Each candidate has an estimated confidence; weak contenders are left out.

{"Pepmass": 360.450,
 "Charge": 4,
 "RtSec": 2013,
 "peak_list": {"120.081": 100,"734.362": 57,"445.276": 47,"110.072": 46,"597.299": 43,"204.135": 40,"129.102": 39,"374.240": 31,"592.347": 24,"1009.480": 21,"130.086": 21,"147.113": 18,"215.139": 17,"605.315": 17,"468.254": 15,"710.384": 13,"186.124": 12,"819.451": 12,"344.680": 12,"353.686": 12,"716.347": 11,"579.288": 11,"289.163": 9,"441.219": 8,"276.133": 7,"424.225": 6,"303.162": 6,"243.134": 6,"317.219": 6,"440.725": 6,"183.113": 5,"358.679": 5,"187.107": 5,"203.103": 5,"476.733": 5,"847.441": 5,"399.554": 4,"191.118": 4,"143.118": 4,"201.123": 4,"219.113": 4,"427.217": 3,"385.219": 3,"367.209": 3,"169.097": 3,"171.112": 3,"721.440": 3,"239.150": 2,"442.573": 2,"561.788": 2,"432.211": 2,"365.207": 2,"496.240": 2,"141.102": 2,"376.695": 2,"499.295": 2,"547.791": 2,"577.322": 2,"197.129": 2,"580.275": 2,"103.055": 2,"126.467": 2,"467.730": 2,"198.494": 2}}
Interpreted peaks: 110.072 imm H | 120.081 imm F | 129.102 y1-H2O | 130.086 y1-NH3 | 143.118 int(GL-CO) | 147.113 y1 | 171.112 int(GL) | 186.124 y2-H2O | 187.107 y2-NH3 | 191.118 int(FA-CO) | 204.135 y2 | 215.139 a2 | 219.113 int(FA) | 243.134 b2 | 276.133 int(FAG) | 317.219 y3 | 365.207 y7++ | 367.209 int(EVR-H2O) | 374.240 y4 | 385.219 int(EVR) | 399.554 y11+++ | 424.225 b7++ | 442.573 y12+++ | 445.276 y5 | 468.254 int(VRPD) | 561.788 b10++ | 592.347 y6 | 710.384 b6 | 819.451 a7 | 847.441 b7
Match: LEVRPDHFAGLGK (near certain)
Mods: none
Elemental formula: C65H103N19O18
Calculated monoisotopic mass: 1437.7728 Da
Intensity explained: 65%
Bond coverage: 9 of 12
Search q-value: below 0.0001
Protein's organism: Sordaria macrospora
Neutral mass: 1437.771 Da
Order taken from the database: V3-D6

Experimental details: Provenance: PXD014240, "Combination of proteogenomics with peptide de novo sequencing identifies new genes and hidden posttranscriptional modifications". organism=Sordaria macrospora. Sample details: strain: R19027 (wild type); genotype: wild type; genome: PRJNA391581; material: mycelium; time: 7 days; medium: BMM liquid medium; method: trypsin digestion, pH 8. Proteins were proteolysed with trypsin.